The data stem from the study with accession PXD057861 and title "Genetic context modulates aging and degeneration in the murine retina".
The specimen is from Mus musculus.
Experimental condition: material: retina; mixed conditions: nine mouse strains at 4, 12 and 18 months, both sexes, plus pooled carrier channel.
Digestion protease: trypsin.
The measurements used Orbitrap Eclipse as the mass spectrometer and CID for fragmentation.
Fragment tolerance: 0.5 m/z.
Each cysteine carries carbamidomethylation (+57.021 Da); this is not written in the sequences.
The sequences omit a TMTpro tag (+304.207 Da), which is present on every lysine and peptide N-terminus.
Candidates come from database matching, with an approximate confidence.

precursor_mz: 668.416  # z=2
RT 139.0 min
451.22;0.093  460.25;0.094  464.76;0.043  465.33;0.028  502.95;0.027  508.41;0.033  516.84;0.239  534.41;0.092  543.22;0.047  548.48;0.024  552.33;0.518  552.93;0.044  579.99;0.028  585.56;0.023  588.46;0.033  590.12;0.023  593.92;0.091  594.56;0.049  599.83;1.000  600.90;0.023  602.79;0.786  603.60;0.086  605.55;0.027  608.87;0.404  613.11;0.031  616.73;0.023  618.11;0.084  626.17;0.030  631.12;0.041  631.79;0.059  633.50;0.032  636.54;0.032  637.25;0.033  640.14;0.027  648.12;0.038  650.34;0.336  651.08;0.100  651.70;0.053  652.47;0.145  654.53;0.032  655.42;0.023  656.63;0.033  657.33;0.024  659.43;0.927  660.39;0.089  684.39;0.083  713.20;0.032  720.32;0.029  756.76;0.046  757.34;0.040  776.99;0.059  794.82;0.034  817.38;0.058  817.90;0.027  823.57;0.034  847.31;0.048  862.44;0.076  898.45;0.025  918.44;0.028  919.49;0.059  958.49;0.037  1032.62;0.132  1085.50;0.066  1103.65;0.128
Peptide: IAYPLGLATL
Assignment confidence: 0.95
Mods: only the fixed ones; Molecular formula: C58[13C]7H107N11[15N]2O16; Theoretical neutral mass: 1334.8134 Da; Intensity explained: 22%; Source protein: MICOS complex subunit Mic27 (Apool, Q78IK4); Position in protein: 138-147; Species: Mus musculus; Residues the ladder does not order: A2-Y3, P4-L5, T9-L10
Assigned peaks:
451.22;0.093 [?]  460.25;0.094 [?]  464.76;0.043 [?]  465.33;0.028 [?]  502.95;0.027 [?]  508.41;0.033 [?]  516.84;0.239 [?]  534.41;0.092 [?]  543.22;0.047 [?]  548.48;0.024 [?]  552.33;0.518 [?]  552.93;0.044 [?]  579.99;0.028 [?]  585.56;0.023 [?]  588.46;0.033 [?]  590.12;0.023 [?]  593.92;0.091 [?]  594.56;0.049 [?]  599.83;1.000 [?]  600.90;0.023 [?]  602.79;0.786 [?]  603.60;0.086 [?]  605.55;0.027 [?]  608.87;0.404 [?]  613.11;0.031 [?]  616.73;0.023 [?]  618.11;0.084 [?]  626.17;0.030 [?]  631.12;0.041 [?]  631.79;0.059 [?]  633.50;0.032 [?]  636.54;0.032 [?]  637.25;0.033 [?]  640.14;0.027 [?]  648.12;0.038 [?]  650.34;0.336 [?]  651.08;0.100 [?]  651.70;0.053 [?]  652.47;0.145 [b3]  654.53;0.032 [?]  655.42;0.023 [?]  656.63;0.033 [?]  657.33;0.024 [?]  659.43;0.927 [p-H2O 2+]  660.39;0.089 [?]  684.39;0.083 [y7]  713.20;0.032 [?]  720.32;0.029 [?]  756.76;0.046 [?]  757.34;0.040 [?]  776.99;0.059 [?]  794.82;0.034 [?]  817.38;0.058 [?]  817.90;0.027 [?]  823.57;0.034 [?]  847.31;0.048 [?]  862.44;0.076 [b5]  898.45;0.025 [?]  918.44;0.028 [y9]  919.49;0.059 [b6]  958.49;0.037 [?]  1032.62;0.132 [b7]  1085.50;0.066 [?]  1103.65;0.128 [b8]